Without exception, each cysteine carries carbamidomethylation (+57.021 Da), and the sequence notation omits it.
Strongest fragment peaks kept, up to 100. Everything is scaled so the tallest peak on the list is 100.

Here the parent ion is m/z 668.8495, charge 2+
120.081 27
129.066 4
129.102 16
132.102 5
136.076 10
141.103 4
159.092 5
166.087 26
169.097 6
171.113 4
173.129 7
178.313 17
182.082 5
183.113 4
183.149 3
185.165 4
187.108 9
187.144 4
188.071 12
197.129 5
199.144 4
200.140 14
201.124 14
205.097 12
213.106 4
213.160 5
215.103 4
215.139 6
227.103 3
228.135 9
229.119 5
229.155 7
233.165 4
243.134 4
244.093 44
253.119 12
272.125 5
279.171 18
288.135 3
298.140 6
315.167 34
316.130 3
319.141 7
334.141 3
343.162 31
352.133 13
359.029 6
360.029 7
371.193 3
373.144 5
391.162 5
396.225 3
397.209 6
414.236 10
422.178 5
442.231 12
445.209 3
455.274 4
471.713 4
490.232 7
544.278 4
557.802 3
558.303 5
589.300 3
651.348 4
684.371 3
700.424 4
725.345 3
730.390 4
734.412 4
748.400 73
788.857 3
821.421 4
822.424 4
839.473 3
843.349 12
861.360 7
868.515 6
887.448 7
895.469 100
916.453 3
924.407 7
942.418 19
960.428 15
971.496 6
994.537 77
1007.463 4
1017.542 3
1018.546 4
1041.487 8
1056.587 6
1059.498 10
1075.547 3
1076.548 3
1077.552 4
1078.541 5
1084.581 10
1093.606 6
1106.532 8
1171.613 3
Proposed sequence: AGDVVFPREISF
How sure: 99%
Runners-up: none
PTMs: none
Formula: C62H93N15O18
Theoretical neutral mass: 1335.6823 Da
Error: +1.6 ppm
Explained intensity: 56%
Protein match: Neural cell adhesion molecule L1-like protein (CHL1, O00533)
Organism: Homo sapiens
Neutral mass: 1335.684 Da
What each peak is: y7+ = 895.469; y8+ = 994.537; y6+ = 748.400; b3+ = 244.093; a4+ = 315.167; b4+ = 343.162; Imm-F = 120.081; y1+ = 166.087; internal-IS = 201.124; y2+ = 253.119; b5+ = 442.231; a5+ = 414.236; b10+ = 1084.581; internal-DV-CO = 187.108; internal-IS-CO = 173.129; b9+ = 971.496; internal-EI-CO = 215.139; a10+ = 1056.587; y9+ = 1093.606; internal-GDV = 272.125; y6-H2O+ = 730.390; internal-VV = 199.144; b2+ = 129.066; internal-IS-H2O = 183.113; y5+ = 651.348; internal-EI = 243.134; internal-DV = 215.103; b6+ = 589.300; b11+ = 1171.613; internal-GDVV = 371.193

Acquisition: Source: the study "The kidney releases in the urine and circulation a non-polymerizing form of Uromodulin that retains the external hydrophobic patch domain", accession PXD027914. The sample was obtained from Homo sapiens. Experimental condition: method: Orbitrap Fusion Lumos, chymotrypsin digest, EThcD. The protease here was chymotrypsin. Fragmentation mode: HCD.